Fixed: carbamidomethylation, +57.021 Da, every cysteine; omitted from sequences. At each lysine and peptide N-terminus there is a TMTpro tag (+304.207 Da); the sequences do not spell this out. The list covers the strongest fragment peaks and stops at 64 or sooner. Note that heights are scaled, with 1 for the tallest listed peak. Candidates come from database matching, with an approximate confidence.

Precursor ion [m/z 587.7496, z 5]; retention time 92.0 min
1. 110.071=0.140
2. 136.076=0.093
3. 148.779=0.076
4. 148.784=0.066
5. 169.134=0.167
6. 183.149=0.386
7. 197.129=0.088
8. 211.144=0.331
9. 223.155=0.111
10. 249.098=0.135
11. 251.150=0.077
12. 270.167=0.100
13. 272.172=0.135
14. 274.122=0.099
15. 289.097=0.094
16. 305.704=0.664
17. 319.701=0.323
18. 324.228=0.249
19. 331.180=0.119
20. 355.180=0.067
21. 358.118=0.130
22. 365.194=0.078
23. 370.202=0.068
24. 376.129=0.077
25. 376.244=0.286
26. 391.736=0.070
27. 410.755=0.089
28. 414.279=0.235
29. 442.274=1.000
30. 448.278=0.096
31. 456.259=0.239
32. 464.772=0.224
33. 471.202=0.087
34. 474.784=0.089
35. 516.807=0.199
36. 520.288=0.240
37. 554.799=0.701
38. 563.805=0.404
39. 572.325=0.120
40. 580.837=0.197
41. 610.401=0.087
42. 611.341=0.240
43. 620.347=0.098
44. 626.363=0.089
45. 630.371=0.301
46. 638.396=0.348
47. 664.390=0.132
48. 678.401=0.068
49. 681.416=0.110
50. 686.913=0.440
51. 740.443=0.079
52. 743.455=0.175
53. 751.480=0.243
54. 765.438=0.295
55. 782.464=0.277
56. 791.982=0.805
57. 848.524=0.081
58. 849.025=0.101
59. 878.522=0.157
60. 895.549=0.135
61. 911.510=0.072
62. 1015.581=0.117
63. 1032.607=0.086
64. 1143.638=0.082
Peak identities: 272.172: y2 +PR | 681.416: y6 | 782.464: y7 +T | 391.736: y7 2+ | 895.549: y8 +I | 448.278: y8 2+ | 1032.607: y9 +H | 516.807: y9 2+ | 580.837: y10 2+ +Q | 630.371: y11 2+ +V | 686.913: y12 2+ +L | 743.455: y13 2+ +I | 791.982: y14 2+ +P | 848.524: y15 2+ +L | 442.274: b1 +H | 270.167: b2 2+ +P | 638.396: b3 +V | 319.701: b3 2+ | 751.480: b4 +L | 376.244: b4 2+ | 911.510: b5 +C | 456.259: b5 2+ | 520.288: b6 2+ +Q | 563.805: b7 2+ +S | 620.347: b8 2+ +L | 664.390: y6-NH3 | 765.438: y7-NH3 | 878.522: y8-NH3 | 1015.581: y9-NH3 | 1143.638: y10-NH3 | 572.325: y10-NH3 2+ | 678.401: y12-NH3 2+ | 554.799: b7-H2O 2+ | 611.341: b8-H2O 2+ | 414.279: a1 | 610.401: a3 | 169.134: int. PV-CO | 183.149: int. LP-CO | 197.129: int. PV | 211.144: int. LP | 223.155: int. HI-CO | 251.150: int. HI | 274.122: int. LC | 289.097: int. CQ | 324.228: int. LLP | 358.118: int. CQS-H2O | 365.194: int. VQH | 376.129: int. CQS | 110.071: imm. H | 849.025: y15 2+ 13C
Candidates, best first:
1. HPVLCQSLLPILVQHITGPVRPR, 99%
Modified residues: only the fixed ones
Error: +1.4 ppm
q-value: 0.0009
Protein: Myb-binding protein 1A (MYBBP1A, Q9BQG0)
Organism: Homo sapiens
Precursor neutral mass: 2933.712 Da

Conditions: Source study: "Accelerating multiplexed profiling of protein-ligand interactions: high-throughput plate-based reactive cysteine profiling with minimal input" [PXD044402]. The material is from Homo sapiens. HEK293T lysate (10–20 µg) treated with compounds (50 µM, 1 h), DBIA probe labelling, SP3 one-pot digestion (Lys-C/trypsin), TMT 18-plex labelling, streptavidin enrichment of probe-labelled cysteine peptides, fractionation, Orbitrap Eclipse LC-MS/MS. Sample conditions: strain: HEK293T; material: cell lysate; extract: DBIA-labelled cysteine peptides, streptavidin enrichment. Digested with trypsin. Run on Orbitrap Eclipse, fragmented with HCD.